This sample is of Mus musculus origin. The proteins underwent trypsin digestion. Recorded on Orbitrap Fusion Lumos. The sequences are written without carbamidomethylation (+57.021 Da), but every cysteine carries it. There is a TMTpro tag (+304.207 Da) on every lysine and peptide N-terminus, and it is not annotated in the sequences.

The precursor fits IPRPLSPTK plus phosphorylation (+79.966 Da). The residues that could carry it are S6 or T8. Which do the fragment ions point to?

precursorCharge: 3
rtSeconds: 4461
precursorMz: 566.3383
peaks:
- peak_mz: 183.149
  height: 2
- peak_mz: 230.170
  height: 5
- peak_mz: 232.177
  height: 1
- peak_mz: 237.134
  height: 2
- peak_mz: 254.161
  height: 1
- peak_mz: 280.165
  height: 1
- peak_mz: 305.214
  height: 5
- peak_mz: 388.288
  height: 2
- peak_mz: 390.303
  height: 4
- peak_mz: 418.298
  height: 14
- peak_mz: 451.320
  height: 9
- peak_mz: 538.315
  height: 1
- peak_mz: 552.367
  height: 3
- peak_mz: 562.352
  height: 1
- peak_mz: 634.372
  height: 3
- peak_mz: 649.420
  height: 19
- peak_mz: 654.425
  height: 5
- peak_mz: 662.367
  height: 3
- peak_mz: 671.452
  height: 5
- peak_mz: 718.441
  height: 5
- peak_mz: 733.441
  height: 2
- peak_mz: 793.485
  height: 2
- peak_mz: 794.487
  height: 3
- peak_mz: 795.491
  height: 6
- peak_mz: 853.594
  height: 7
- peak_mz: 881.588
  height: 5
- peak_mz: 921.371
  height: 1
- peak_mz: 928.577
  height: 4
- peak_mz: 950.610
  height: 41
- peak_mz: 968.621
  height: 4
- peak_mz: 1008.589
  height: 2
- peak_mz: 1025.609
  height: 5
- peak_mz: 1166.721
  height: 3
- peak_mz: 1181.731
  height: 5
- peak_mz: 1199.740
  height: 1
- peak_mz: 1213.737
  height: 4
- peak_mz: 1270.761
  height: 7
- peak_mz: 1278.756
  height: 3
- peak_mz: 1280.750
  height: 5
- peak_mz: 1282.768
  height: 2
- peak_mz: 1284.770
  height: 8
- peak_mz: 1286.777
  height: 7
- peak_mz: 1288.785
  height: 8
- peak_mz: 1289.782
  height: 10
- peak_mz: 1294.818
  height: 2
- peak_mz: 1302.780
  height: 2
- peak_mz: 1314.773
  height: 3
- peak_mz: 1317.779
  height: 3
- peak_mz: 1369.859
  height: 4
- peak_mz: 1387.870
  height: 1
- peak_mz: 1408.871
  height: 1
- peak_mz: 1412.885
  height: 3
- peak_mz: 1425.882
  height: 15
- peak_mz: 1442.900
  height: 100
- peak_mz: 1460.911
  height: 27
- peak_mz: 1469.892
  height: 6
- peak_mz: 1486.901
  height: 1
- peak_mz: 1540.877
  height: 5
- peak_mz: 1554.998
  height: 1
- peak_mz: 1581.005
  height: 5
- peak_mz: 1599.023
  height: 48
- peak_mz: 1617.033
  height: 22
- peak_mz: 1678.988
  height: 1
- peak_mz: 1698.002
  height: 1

IPRPLS(+79.97)PTK, with S6 as the site. The fragment evidence, y2 at 552.367 and y3 at 649.420, agrees with S6 but not with T8.

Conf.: probable
Also possible: LPRPLS(+79.97)PTK (unlikely)
Matched peaks, assuming the first: 451.320 (y1) | 552.367 (y2) | 649.420 (y3) | 418.298 (b1) | 671.452 (b3) | 881.588 (b5) | 718.441 (y4-H3PO4) | 928.577 (y6-H3PO4) | 1181.731 (y8-H3PO4) | 654.425 (b3-NH3) | 950.610 (b6-H3PO4) | 390.303 (a1) | 853.594 (a5) | 305.214 (intact tag)